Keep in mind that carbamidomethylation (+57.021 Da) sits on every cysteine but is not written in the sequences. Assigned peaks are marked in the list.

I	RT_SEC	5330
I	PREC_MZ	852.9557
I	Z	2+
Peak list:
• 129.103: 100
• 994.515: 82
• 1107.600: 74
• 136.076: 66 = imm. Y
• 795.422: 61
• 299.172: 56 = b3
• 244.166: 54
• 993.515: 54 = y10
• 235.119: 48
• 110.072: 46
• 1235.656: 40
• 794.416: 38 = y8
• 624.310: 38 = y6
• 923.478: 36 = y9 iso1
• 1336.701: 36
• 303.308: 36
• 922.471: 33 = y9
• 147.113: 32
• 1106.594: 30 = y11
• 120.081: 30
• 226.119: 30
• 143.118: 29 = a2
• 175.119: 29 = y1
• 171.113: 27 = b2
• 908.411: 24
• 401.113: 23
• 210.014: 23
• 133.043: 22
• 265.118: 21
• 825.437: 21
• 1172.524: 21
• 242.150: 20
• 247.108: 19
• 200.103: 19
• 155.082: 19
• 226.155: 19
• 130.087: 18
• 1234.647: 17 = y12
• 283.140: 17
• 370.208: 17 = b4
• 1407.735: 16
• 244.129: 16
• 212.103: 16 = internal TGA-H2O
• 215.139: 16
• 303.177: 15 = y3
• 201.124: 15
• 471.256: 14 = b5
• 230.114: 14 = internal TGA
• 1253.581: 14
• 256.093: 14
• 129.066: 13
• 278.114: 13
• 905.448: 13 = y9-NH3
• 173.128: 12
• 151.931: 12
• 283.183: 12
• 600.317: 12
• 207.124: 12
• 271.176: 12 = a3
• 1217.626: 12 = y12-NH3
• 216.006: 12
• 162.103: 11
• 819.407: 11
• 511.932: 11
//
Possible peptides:
#1 GLQATQLAQGLGYTGAR: 0.99
PTMs: none
Formula: C73H121N23O24
Calculated monoisotopic mass: 1703.8955 Da
Bond coverage: 11 of 16
Protein match: Thiosulfate sulfurtransferase (rhodanese)-like domain containing 1 (Tstd1, E9PY03)
Location: 103-119
Species: Mus musculus
Neutral mass: 1703.897 Da
Order not shown by the fragments: G1-L2, G10-L11, G12-T14, G15-A16

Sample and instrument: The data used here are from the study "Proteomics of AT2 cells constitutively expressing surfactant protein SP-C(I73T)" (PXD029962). Origin (species): Mus musculus. Sample details: strain: C57BL/6J; material: isolated lung alveolar type 2 cells; genotype: Sftpc I73T knock-in with Emc3 deletion in AT2 cells (I73T/CreERT;Emc3 flox/flox). Cleavage enzyme: trypsin. The mass spectrometer used was Q Exactive HF, with HCD as the fragmentation method.